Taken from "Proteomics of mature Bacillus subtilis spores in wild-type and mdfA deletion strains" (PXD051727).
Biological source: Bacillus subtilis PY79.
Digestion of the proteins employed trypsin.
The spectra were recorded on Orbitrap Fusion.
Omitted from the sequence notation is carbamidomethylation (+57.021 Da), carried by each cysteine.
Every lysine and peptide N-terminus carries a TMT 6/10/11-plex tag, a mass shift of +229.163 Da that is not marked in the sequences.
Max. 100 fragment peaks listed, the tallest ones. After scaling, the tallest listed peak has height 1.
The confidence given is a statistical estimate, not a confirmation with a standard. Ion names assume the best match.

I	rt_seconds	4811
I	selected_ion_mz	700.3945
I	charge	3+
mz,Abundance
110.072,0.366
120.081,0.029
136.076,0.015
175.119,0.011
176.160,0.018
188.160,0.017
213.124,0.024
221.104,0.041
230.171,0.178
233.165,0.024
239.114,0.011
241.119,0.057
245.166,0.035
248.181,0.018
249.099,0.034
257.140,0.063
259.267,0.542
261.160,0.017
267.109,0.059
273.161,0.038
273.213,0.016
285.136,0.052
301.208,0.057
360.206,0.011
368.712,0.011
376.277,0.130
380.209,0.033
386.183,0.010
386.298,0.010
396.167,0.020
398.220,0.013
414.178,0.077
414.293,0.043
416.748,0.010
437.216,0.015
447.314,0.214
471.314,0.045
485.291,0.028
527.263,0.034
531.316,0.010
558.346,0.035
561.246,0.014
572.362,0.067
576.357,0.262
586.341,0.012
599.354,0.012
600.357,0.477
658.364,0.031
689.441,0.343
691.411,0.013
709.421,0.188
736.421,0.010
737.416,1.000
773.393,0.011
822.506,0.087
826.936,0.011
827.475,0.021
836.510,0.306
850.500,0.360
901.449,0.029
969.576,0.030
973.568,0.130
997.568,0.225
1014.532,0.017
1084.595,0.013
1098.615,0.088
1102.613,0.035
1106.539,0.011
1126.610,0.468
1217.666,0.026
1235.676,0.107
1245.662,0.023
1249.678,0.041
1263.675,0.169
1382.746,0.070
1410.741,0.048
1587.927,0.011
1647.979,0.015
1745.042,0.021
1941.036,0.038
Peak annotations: 110.072 = imm H, 120.081 = imm F, 230.171 = whole tag, 233.165 = internal LF-CO, 239.114 = internal EH-CO, 249.099 = internal EH-H2O, 257.140 = internal HF-CO, 261.160 = internal LF, 267.109 = internal EH, 273.213 = a(1), 285.136 = internal HF, 301.208 = b(1), 360.206 = b(5)-H2O²⁺, 376.277 = y(1), 386.298 = a(2), 396.167 = internal FEH-H2O, 398.220 = internal HLF, 414.178 = internal FEH, 414.293 = b(2), 416.748 = b(6)-H2O²⁺, 437.216 = internal LGEH, 447.314 = y(2), 471.314 = b(3), 527.263 = internal EHLF, 558.346 = y(3)-H2O, 561.246 = internal FEHF, 572.362 = a(4), 576.357 = y(3), 600.357 = b(4), 689.441 = y(4), 709.421 = a(5), 737.416 = b(5), 822.506 = a(6), 826.936 = b(12)²⁺, 836.510 = y(5), 850.500 = b(6), 969.576 = a(7), 973.568 = y(6), 997.568 = b(7), 1084.595 = y(7)-H2O, 1098.615 = a(8), 1102.613 = y(7), 1126.610 = b(8), 1235.676 = a(9), 1245.662 = b(9)-H2O, 1249.678 = y(8), 1263.675 = b(9), 1382.746 = a(10), 1410.741 = b(10)
Peptide candidates:
1. ALGEHLFEHFIEAK, 0.99
PTMs: only the fixed ones
Molecular formula: C93[13C]8H153N21[15N]2O25
Monoisotopic mass: 2098.1617 Da
Share of listed intensity explained: 84%
Bonds covered: 13 of 13
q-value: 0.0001
Protein: Glutamine synthetase (glnA, P12425)
Position in protein: 408-421
Neutral mass: 2098.162 Da